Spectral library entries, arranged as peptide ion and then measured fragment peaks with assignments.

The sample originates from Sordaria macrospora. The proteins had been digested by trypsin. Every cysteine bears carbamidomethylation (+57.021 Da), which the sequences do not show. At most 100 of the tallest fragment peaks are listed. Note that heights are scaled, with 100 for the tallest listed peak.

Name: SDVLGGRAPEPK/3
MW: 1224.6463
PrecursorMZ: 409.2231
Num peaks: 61
86.0952 23 Imm-L/I
87.0558 4 internal GG-CO
101.1077 4 Imm-K
110.0714 1
115.0502 14 internal GG
126.4611 1
126.4935 2
129.1022 22 y1-H2O+
130.0861 2 y1-NH3+
136.0759 6
147.1127 11 y1+
157.0605 47
175.0712 35 a2+
185.1647 25 internal VL-CO
187.1074 14 y3++
198.0648 3
203.0661 38 b2+
213.1596 7 internal VL
215.1029 6 internal DV
226.1547 20 y2-H2O+
227.0997 1
227.1386 2 y2-NH3+
244.1653 100 y2+
249.8636 1
256.1290 6
261.1557 13
271.1517 2 y5++
274.1398 3 a3+
284.1245 4 b3-H2O+
302.1337 14 b3+
314.1897 1
342.1879 2 internal GGRA
369.2123 2
406.2222 26 y8++
453.7607 1 y9-H2O++
455.2701 2
486.7867 2
512.3005 18 y10++
526.3574 1
540.2880 12
568.2834 47
569.8132 6 y11++
597.2992 1
653.3749 13
665.3385 4
681.3671 65
683.3483 5
752.4438 12
754.4207 2 y7+
780.4388 45
793.4256 3 y8-H2O+
794.4156 5 y8-NH3+
796.4336 4
811.4422 54 y8+
867.4670 3
895.4633 11
906.5220 2 y9-H2O+
924.5255 72 y9+
943.2430 1
993.6331 2
1112.6747 1
Confidence: 99%

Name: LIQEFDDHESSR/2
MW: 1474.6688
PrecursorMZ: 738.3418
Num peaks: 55
110.0703 2 Imm-H
120.0807 8 Imm-F
126.4820 2
129.1024 2
131.1168 2
175.1183 8 y1+
179.9642 1
195.0769 1
199.0662 4
199.1803 100 a2+
207.8842 2
212.1034 2
225.1240 2
227.1752 29 b2+
230.1139 10 internal QE-CO
240.0961 8 internal QE-H2O
241.0809 4
242.1490 11 internal IQ
258.1084 24 internal QE
262.1509 6 y2+
270.1441 2
301.8324 2
349.1824 32 y3+
355.2337 16 b3+
365.6588 2 y6++
371.1919 5 internal IQE
399.1876 3
405.1749 4 internal QEF
478.2237 20 y4+
484.2752 8 b4+
496.7039 4 y8++
502.1925 5
561.2252 3 y9++
607.2440 9
607.7330 8
615.2831 77 y5+
616.7434 20 y10-NH3++
617.2253 5
625.2579 14 y10++
681.7939 7 y11++
695.2571 2
730.3104 43 y6+
755.2574 7
827.3397 3
845.3339 52 y7+
861.3910 3 b7+
970.4215 3
974.3936 4 y8-H2O+
992.4071 100 y8+
1103.4302 17 y9-H2O+
1121.4425 84 y9+
1213.4690 6
1231.4946 97 y10-H2O+
1232.4767 47 y10-NH3+
1249.5078 72 y10+
Confidence: 99%

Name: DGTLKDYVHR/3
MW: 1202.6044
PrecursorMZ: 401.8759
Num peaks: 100
84.0814 18 Imm-K-NH3
85.0400 5
86.0970 28 Imm-L/I
88.0398 28 a1+
101.0713 2
102.0554 5
110.0717 14 Imm-H
112.0871 3 Imm-R-NH3
116.0705 1
120.0809 8
126.4498 2
126.4681 2
127.0504 7
129.1023 57
131.0816 3 internal GT-CO
136.0757 37 Imm-Y
143.1183 2
145.0609 16 a2+
156.0774 2
156.5924 11 y2++
157.1084 2 y1-H2O+
159.0766 4 internal GT
165.4521 1
167.0800 6
167.1016 1
169.1339 1
173.0555 11 b2+
175.1189 43 y1+
175.1351 1
179.0021 1
183.2969 1
187.1439 16
197.0901 6
197.1260 1
206.1265 6 y3++
210.0874 5
210.1110 1
228.0979 10
235.1442 5
242.1863 9 internal LK
244.1291 2 internal KD
246.1077 2 a3+
251.1025 5
252.1451 2
256.0920 5 b3-H2O+
274.1036 8 b3+
277.1403 2
285.1359 3
287.6588 8 y4++
294.1671 8 y2-H2O+
295.1509 7 y2-NH3+
301.1867 1
303.2675 1
305.4810 1
310.8419 1 y7+++
312.1773 100 y2+
315.1758 2
319.1036 1
338.5236 3
344.5269 1 y8+++
345.1713 2 y5++
357.2096 2
357.5284 5
360.8563 2
363.5303 5 y9+++
365.6818 2
366.2063 2
369.1754 2 b4-H2O+
374.1880 4
376.1859 1
379.1995 2
383.1907 2
383.8393 8
387.1898 2 b4+
389.8692 3
395.8724 6 precursor-H2O+++
407.1920 2 internal KDY
409.2182 24 y6++
411.2456 32 y3+
421.2363 2
440.2491 2
456.7512 3 y7-H2O++
465.7618 15 y7++
469.1609 1
492.2812 4
497.2700 3 b5-H2O+
515.2828 3 b5+
516.2842 7 y8++
535.7891 3 y9-H2O++
544.7971 11 y9++
547.3033 2
574.3105 33 y4+
594.2891 3
612.2975 9 b6-H2O+
630.3098 14 b6+
672.3007 3
689.3339 68 y5+
775.3623 5 b7-H2O+
793.3657 12 b7+
817.4286 20 y6+
Confidence: 99%

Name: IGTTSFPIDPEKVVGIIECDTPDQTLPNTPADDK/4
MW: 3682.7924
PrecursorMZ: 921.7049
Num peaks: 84
262.1404 4 y2+
276.0657 1 internal CD
284.1245 1 internal PAD
313.1501 5 internal PNT
326.1711 3 internal PID
341.1457 8 internal PDQ
355.1979 3 b4-H2O+
377.1127 2 internal CDT
377.1678 2 y3+
399.1518 3 internal PADD
405.1064 1 internal ECD
424.1797 9
442.1845 3
454.2671 1 internal PEKV
458.2035 1
468.2194 1
470.2384 1
476.2154 2
488.1464 2
494.2243 1
506.1559 1 internal ECDT
518.1942 1 internal IECD
527.2452 2 y5-H2O+
537.2648 3
545.2566 23 y5+
553.2761 1
555.2772 2 internal PDQTL
571.2856 6
583.2899 1
589.2975 7 b6-H2O+
596.2660 4 internal PNTPAD
607.3079 4 b6+
619.2416 2
628.2927 2 y6-H2O+
646.3016 6 y6+
668.3518 1
680.3660 2 internal PIDPEK
711.2888 2
723.4453 5
760.3538 4 y7+
771.9192 1
779.4323 1
785.4194 1
789.3434 1
813.3778 1
827.9545 1 b16++
836.5276 2
838.4658 2
839.3826 11 y8-H2O+
857.4003 100 y8+
878.5049 2
888.4344 1
929.3308 2
932.4768 6 b9+
970.4857 10 y9+
987.5075 1
1042.4158 2
1048.5975 5
1049.6228 3
1071.5349 9 y10+
1128.5710 1 b21-NH3++
1137.5750 2
1161.6714 3
1182.5638 3 y11-NH3+
1290.7183 2
1314.6327 2 y12+
1341.6689 3
1349.1580 1 b25-NH3++
1385.7257 1 b13+
1393.6482 2
1393.6699 3 y13-H2O+
1411.6630 12 y13+
1484.8052 3 b14+
1541.8154 2 b15+
1565.7742 1
1648.8083 1
1654.9001 3 b16+
1666.8138 3
1667.8457 2
1768.0052 2 b17+
1768.9409 2
1897.0013 2 b18+
2088.9956 2
2273.1499 1 b21+
Confidence: 99%

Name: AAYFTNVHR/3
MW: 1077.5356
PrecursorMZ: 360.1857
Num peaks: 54
79.5098 1
83.2536 1
84.0810 2
85.0285 1
86.0968 7
88.0396 1
91.0396 1
91.0546 2
91.5726 1
110.0716 3 Imm-H
112.0869 2 Imm-R-NH3
115.0866 42 a2+
117.7391 1
119.0492 2
120.0807 38 Imm-F
126.4172 1
126.4392 2
126.4568 2
129.1024 7
136.0757 100 Imm-Y
143.0811 15 b2+
145.0502 3
147.0441 1
162.8255 1
163.0600 5
173.1278 1
175.1187 21 y1+
175.1935 1
176.1072 4
196.3527 8
207.1118 12 internal AY-CO
221.1285 8 internal FT-CO
235.1071 2 internal AY
249.1226 3 internal FT
283.1442 29 internal YF-CO
295.1512 2 y2-NH3+
296.1484 1
304.6653 2 y5-H2O++
311.1394 3 internal YF
312.1791 11 y2+
313.6721 2 y5++
349.2424 1
378.1983 2 y6-H2O++
387.2048 4 y6++
411.2452 8 y3+
469.2556 2
508.2658 3 y4-NH3+
510.1090 1
525.2899 25 y4+
608.3257 2 y5-H2O+
609.3089 2 y5-NH3+
626.3369 60 y5+
773.3995 25 y6+
870.4081 2
Confidence: 99%

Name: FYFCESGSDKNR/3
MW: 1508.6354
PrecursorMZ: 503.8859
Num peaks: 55
119.0492 1
120.0809 100 Imm-F
129.1022 3
133.0432 5 Imm-C(cam)
136.0757 57 Imm-Y
147.1130 1
165.1021 20
175.1193 4 y1+
191.1176 2
199.0523 1
199.0717 3
217.0966 4
262.0854 6 internal CE-CO
280.1104 3 internal FC-CO
283.1436 65 a2+
289.1614 3 y2+
290.0800 8 internal CE
301.7902 2
308.1052 15 internal FC
311.1382 12 b2+
346.1388 4
376.2330 1
377.1113 3 internal CES
382.1870 4 y7++
414.8386 1
417.2567 15 y3+
432.8502 2
437.1467 4 internal FCE
437.7036 4 y8-H2O++
446.7073 4 y8++
471.1690 2 internal YFC
518.2139 2 y9-NH3++
526.7241 26 y9++
532.2838 4 y4+
619.3136 4 y5+
659.3094 1 y6-NH3+
673.2828 1 y11-NH3++
676.3372 20 y6+
745.3571 1 y7-H2O+
746.3417 2 y7-NH3+
751.4595 1
763.3657 49 y7+
874.3918 10 y8-H2O+
892.4097 47 y8+
925.4086 4
947.5745 2
1006.5699 1
1017.4061 3
1034.4169 8
1034.4393 1 y9-H2O+
1035.4044 1 y9-NH3+
1052.4431 16 y9+
1181.5042 5 y10-H2O+
1199.5087 44 y10+
1362.5688 11 y11+
Confidence: 99%